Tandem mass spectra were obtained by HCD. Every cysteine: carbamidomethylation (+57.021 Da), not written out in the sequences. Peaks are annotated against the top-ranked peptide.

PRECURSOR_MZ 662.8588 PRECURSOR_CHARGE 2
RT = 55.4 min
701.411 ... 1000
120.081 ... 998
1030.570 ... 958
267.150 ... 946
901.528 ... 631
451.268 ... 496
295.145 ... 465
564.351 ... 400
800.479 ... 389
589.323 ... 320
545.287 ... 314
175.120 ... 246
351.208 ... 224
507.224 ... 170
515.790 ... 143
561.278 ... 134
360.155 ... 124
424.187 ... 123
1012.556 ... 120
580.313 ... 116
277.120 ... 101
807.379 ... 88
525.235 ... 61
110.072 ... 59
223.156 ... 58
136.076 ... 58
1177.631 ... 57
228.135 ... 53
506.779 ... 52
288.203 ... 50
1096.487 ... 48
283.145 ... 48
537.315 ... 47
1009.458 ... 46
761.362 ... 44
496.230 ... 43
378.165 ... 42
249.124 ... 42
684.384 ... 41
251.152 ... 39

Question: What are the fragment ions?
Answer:
- 110.072: H immonium
- 120.081: F immonium
- 136.076: Y immonium
- 175.120: y(1)
- 223.156: internal-HI-CO
- 249.124: internal-FE-CO
- 251.152: internal-HI
- 267.150: a(2)
- 277.120: internal-FE
- 288.203: y(2)
- 295.145: b(2)
- 351.208: y(5)^2
- 360.155: internal-FET-H2O
- 378.165: internal-FET
- 424.187: b(3)
- 451.268: y(3)
- 506.779: y(8)-H2O^2
- 507.224: b(4)-H2O
- 515.790: y(8)^2
- 525.235: b(4)
- 564.351: y(4)
- 580.313: y(9)-H2O^2
- 589.323: y(9)^2
- 684.384: y(5)-NH3
- 701.411: y(5)
- 761.362: b(6)
- 800.479: y(6)
- 901.528: y(7)
- 1012.556: y(8)-H2O
- 1030.570: y(8)
- 1177.631: y(9)

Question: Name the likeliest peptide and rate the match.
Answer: FFETVHIYLR
P(correct): 99%

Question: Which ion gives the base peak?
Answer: The peak at m/z 701.411 comes from y(5), that is, the last 5 residues (HIYLR), charge 1+.

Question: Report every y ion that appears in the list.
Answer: y1, y2, y3, y4, y5, y6, y7, y8 and y9.

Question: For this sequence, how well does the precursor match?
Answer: The calculated m/z comes out at 662.8561, for an error of +4.1 ppm.

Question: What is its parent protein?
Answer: BMP/retinoic acid-inducible neural-specific protein 1 (BRINP1, O60477), residues 611 to 620; it is shared, with other genes numbering 1.